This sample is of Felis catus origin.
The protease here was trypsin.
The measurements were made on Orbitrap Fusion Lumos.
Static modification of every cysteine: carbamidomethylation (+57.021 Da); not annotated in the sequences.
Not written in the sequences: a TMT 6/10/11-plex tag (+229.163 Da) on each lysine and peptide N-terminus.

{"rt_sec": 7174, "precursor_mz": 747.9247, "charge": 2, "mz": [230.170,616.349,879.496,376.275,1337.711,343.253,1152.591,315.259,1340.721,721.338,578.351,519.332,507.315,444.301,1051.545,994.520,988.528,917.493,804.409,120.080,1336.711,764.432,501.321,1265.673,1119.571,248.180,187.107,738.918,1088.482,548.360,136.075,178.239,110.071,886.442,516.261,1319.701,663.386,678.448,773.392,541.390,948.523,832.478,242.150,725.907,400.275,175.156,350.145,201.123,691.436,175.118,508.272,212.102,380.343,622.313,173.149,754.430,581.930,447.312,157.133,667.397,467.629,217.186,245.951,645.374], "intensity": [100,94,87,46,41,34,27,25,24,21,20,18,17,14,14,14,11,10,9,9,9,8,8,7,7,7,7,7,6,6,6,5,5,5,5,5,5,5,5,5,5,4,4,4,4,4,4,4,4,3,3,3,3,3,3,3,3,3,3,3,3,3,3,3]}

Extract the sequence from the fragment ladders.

Precursor (2+) at m/z 747.9247: neutral mass 1493.835 Da.

The y ladder begins at 19.018 (water plus a proton) and is read from the C-terminus:
y1 376.275: +357.257 = K(+229.16)
y2 507.315: +131.040 = M
y3 578.351: +71.036 = A
y4 691.436: +113.085 = L/I
y6 879.496: +188.060 = maybe G + M, or S + T; order not shown
y7 994.520: +115.024 = tentatively D
y8 1051.545: +57.025 = G
y9 1152.591: +101.046 = T
The gap from the last y ion to the whole peptide (MH+) is 342.25, which corresponds to L/I with the terminal +229.16

Reading from the N-terminal end, the b series starts at a proton (1.007):
b1 343.253: +342.246 = L/I with the terminal +229.16
b2 444.301: +101.048 = T
b3 501.321: +57.020 = G
b4 616.349: +115.028 = tentatively D
b6 804.409: +188.060 = maybe G + M, or S + T; order not shown
b7 917.493: +113.084 = L/I
b8 988.528: +71.035 = A
b9 1119.571: +131.043 = M
(MH+ - H2O) less the final b ion: 357.26 = K(+229.16)

Sequence with mass gaps: LTG[115.028][188.060]LAMK. Mass does not tell L from I, so L stands for either.

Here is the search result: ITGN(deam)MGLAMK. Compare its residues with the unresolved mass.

- N(deam): calculated 115.027, observed 115.028
- MG: calculated 188.062, observed 188.060
Its calculated mass is 1493.835 Da, and the precursor gives 1493.835.

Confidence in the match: 0.99
Assigned peaks: y1 376.275, y2 507.315, y3 578.351, y4 691.436, y6 879.496, y7 994.520, y8 1051.545, y9 1152.591, b1 343.253, b2 444.301, b3 501.321, b4 616.349, b6 804.409, b7 917.493, b8 988.528, b9 1119.571, a1 315.259, p-H2O++ 738.918, internal-GLA 242.150, cleaved tag 230.170